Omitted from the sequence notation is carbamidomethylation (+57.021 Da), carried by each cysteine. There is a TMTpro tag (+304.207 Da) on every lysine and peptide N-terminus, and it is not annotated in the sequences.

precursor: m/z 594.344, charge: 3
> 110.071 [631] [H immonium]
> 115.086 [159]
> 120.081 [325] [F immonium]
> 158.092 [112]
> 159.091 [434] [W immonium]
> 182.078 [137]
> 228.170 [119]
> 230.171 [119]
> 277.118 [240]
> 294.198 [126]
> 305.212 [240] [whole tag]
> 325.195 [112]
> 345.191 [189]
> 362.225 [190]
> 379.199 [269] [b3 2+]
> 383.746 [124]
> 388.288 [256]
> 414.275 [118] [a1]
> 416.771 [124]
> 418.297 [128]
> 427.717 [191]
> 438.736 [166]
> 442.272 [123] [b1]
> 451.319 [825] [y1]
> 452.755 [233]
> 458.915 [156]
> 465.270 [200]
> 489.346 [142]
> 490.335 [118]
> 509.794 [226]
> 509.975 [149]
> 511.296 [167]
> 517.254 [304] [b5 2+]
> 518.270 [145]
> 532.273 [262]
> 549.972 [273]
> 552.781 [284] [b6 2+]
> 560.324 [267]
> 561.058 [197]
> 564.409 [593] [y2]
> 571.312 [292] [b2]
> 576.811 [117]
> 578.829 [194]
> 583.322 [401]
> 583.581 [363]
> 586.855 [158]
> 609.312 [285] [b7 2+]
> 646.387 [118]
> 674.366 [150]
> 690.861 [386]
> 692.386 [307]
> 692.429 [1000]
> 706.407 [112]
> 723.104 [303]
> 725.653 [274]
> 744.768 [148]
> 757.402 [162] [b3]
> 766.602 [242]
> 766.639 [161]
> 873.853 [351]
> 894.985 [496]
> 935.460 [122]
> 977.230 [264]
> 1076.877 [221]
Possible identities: {"HEWFEAILK": "98%"}
PTMs: only the fixed ones | Monoisotopic mass: 1780.0169 Da | Cleavages seen: 7 of 8 | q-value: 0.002 | Species: Homo sapiens | Stretches of unproven order: F4-E5

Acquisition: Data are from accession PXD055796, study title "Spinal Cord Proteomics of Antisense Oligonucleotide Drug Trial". Sampled organism(s): Homo sapiens. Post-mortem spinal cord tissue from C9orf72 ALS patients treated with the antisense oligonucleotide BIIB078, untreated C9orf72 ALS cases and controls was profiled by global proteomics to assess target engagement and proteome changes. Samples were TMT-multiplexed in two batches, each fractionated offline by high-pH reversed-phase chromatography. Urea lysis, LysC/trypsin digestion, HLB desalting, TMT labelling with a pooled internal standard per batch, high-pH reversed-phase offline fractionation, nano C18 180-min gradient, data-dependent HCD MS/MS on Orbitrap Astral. Conditions of this sample: run type: fraction series; material: spinal cord tissue; extract: high-pH reversed-phase peptide fraction; fraction: 23. Protease for the digest: trypsin. The instrument was Orbitrap Astral, and the fragmentation method was HCD.